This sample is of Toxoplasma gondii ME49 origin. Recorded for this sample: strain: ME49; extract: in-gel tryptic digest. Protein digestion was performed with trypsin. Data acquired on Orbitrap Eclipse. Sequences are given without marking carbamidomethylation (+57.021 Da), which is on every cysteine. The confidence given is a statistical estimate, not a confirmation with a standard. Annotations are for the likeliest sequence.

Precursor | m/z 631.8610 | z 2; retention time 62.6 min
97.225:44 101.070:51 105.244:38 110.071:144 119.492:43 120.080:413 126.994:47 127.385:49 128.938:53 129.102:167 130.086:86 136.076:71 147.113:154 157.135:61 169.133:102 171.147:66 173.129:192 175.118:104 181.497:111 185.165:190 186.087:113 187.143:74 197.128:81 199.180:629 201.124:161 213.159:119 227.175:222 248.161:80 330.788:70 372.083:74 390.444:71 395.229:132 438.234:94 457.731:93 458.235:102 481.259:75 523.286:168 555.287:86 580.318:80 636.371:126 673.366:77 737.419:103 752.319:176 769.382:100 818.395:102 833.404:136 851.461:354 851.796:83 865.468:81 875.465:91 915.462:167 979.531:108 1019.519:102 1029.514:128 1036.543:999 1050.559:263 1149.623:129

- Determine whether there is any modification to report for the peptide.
  No modification to report.

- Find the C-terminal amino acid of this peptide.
  Lysine [K].

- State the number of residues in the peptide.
  Residue count: 11.

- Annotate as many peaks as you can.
  147.113 y1+
248.161 y2+
395.229 y3+
523.286 y4+
636.371 y5+
737.419 y6+
851.461 y7+
1036.543 y9+
1149.623 y10+
227.175 b2+
129.102 y1-H2O+
130.086 y1-NH3+
481.259 y8-H2O++
1019.519 y9-NH3+
199.180 a2+
186.087 int. GQ
101.070 imm(Q)
120.080 imm(F)

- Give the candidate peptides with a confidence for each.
  LLGQNTLQFTK - 0.99

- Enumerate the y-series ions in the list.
  y1, y2, y3, y4, y5, y6, y7, y9 and y10.

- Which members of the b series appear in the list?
  b2.

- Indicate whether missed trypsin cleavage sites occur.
  None present.